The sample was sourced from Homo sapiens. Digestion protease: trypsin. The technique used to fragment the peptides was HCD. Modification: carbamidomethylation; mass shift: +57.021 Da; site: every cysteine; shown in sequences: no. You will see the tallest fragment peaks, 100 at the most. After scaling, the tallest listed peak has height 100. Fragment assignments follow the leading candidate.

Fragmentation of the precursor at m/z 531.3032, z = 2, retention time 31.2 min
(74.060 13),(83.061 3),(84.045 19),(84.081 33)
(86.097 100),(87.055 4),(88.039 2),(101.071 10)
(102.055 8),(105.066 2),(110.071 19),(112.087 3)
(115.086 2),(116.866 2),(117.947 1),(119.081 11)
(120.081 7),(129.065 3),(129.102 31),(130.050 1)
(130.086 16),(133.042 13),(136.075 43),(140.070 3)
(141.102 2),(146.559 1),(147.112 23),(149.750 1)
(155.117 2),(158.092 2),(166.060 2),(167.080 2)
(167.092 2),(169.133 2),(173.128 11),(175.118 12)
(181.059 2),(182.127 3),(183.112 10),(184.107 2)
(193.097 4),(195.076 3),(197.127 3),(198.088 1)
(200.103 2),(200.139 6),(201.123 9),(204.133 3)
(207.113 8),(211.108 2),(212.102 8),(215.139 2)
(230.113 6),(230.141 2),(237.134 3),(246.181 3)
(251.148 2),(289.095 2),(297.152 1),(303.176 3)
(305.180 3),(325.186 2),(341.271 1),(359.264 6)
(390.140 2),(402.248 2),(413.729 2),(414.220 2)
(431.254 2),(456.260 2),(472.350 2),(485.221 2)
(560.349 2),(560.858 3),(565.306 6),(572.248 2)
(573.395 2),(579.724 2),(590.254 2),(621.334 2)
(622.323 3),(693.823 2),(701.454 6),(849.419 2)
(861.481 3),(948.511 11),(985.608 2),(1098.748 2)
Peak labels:
  147.112 y1
  246.181 y2
  359.264 y3
  472.350 y4
  573.395 y5
  701.454 y6
  861.481 y7
  948.511 y8
  201.123 b2
  590.254 b5
  129.102 y1-H2O
  130.086 y1-NH3
  183.112 b2-H2O
  572.248 b5-H2O
  173.128 a2
  390.140 int(CQT)
  74.060 immonium T
  84.045 immonium Q-NH3
  84.081 immonium K-NH3
  86.097 immonium L/I
  101.071 immonium Q
  133.042 immonium C(cam)
Peptide candidates:
#1 ISCQTLIVK (confident)
Chemical formula: C46H84N12O14S; Cleavages seen: 8 of 8; Species: Homo sapiens; Measured neutral mass: 1060.592 Da; Residues the ladder does not order: none